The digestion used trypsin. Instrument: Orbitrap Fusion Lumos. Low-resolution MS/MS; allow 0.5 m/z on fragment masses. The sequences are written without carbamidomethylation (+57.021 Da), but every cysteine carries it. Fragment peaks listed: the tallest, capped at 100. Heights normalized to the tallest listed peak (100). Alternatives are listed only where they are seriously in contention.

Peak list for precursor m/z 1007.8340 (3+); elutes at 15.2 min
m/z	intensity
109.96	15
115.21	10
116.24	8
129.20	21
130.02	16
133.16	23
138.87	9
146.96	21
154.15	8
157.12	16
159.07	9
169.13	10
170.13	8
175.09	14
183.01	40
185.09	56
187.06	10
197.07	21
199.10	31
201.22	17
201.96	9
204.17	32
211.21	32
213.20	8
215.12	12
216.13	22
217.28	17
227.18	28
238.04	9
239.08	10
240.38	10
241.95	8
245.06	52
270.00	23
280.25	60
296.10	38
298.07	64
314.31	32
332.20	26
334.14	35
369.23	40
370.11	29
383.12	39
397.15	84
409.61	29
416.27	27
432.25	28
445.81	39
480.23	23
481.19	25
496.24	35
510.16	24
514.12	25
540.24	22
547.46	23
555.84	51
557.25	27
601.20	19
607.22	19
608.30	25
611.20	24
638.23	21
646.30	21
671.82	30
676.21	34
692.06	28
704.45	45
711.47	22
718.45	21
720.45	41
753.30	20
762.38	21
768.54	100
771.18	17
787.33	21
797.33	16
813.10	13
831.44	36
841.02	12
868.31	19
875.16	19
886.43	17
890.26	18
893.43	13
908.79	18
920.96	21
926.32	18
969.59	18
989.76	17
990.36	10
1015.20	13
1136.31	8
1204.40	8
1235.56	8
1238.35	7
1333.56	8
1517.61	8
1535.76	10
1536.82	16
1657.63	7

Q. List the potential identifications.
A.
- LAECM[Oxidation]PLPSLVVCPPTLTGHWVDEVGK	0.99

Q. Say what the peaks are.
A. [(109.96, "Imm-H"), (129.20, "y1-H2O"), (146.96, "y1"), (157.12, "a2"), (159.07, "Imm-W"), (185.09, "b2"), (187.06, "y2-NH3"), (204.17, "y2"), (296.10, "b3-H2O"), (314.31, "b3"), (432.25, "y4"), (547.46, "y5"), (646.30, "y6"), (718.45, "b6"), (768.54, "y14^2+"), (831.44, "b7"), (841.02, "b15^2+"), (969.59, "y8"), (989.76, "b18-H2O^2+"), (1238.35, "b22^2+"), (1535.76, "y14")]

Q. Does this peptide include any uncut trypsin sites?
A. It has none.

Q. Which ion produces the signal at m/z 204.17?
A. The ion at m/z 204.17 is y2, corresponding to the last 2 residues (GK), charge 1+.

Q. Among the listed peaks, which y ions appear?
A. y1, y2, y4, y5, y6, y8 and y14.